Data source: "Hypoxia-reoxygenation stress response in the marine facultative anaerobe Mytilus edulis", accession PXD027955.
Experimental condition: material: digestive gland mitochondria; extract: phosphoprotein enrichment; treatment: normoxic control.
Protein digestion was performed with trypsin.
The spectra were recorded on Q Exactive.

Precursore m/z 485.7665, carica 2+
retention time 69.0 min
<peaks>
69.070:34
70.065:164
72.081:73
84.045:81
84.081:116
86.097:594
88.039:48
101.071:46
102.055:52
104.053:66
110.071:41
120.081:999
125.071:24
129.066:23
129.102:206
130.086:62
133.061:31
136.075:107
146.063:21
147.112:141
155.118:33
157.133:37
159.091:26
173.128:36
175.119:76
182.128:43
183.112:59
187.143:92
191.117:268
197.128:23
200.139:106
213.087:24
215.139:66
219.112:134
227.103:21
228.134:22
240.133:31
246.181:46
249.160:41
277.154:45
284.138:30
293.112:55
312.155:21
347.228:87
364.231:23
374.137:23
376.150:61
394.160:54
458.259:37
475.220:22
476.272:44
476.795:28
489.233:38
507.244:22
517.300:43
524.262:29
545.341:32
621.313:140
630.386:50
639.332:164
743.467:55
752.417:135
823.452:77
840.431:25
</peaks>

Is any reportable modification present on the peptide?
No, none.

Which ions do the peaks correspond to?
147.112 = y1, 246.181 = y2, 347.228 = y3, 476.272 = y4, 639.332 = y5, 752.417 = y6, 823.452 = y7, 219.112 = b2, 129.102 = y1-H2O, 130.086 = y1-NH3, 458.259 = y4-H2O, 191.117 = a2, 249.160 = int IY-CO, 277.154 = int IY, 293.112 = int YE, 376.150 = int YET-H2O, 394.160 = int YET, 507.244 = int IYET, 72.081 = immonium V, 84.045 = immonium E-H2O, 84.081 = immonium K-NH3, 86.097 = immonium L/I, 102.055 = immonium E, 120.081 = immonium F, 136.075 = immonium Y

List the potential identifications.
1. FAIYETVK - 99%

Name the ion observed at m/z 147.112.
For m/z 147.112, the assignment is y1: the last residue (K), charge 1+.